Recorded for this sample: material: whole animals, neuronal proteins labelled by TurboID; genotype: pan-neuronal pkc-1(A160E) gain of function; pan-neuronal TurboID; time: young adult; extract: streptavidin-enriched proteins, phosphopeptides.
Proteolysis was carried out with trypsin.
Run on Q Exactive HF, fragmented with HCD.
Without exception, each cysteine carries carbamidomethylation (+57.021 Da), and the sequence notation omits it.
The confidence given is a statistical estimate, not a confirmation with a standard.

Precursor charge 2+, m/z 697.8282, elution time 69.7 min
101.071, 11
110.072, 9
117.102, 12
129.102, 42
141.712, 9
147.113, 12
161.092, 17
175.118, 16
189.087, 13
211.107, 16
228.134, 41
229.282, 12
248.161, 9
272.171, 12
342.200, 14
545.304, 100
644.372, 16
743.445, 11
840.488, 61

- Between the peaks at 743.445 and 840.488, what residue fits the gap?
  Here the gap is 97.043, a match for proline (P) with its residue mass of 97.053.

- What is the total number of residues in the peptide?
  Residue count: 12.

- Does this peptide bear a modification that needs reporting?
  Yes, it is modified: phosphorylation on S3.

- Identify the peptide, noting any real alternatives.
  VQS(ph)CPVVPTTAR [firm, 99%]

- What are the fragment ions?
  Q immonium 101.071, y1 175.118, b2-17 211.107, b2 228.134, y5 545.304, y6 644.372, y7 743.445, y8 840.488

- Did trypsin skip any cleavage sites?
  No missed sites.

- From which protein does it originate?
  Sperm-Specific family, class S (sss-1, Q9XVP7), residues 48 to 59.